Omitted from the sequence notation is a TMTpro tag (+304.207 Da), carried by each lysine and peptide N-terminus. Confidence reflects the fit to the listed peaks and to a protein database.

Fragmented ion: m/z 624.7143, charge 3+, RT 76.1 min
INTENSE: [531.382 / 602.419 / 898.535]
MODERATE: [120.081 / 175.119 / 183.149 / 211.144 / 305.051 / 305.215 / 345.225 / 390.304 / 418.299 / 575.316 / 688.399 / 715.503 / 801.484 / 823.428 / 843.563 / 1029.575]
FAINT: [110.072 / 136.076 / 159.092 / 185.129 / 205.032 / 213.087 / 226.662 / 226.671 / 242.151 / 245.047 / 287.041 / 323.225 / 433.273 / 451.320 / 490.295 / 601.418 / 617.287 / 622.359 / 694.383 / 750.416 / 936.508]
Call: LIALQMPLLTEGIR, firm, 99%
Elemental formula: C79[13C]7H151N19[15N]2O22S
Calculated mass: 1871.1239 Da
Bond coverage: 11 of 13
Neutral mass: 1871.121 Da
Order not shown by the fragments: T10-E11, G12-I13
Identified fragments: 602.419 [b3]; 898.535 [y8]; 531.382 [b2]; 418.299 [b1]; 715.503 [b4]; 688.399 [y6]; 183.149 [int(PL-CO)]; 801.484 [y7]; 211.144 [int(PL)]; 575.316 [y5]; 843.563 [b5]; 345.225 [y3]; 175.119 [y1]; 305.215 [whole tag]; 390.304 [a1]; 1029.575 [y9]; 185.129 [int(IA)]; 242.151 [int(LQ)]

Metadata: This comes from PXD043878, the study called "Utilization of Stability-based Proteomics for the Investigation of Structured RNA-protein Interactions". Source organism: Homo sapiens. The digestion used trypsin. The instrument in this experiment was Orbitrap Exploris 480; ions were fragmented by HCD.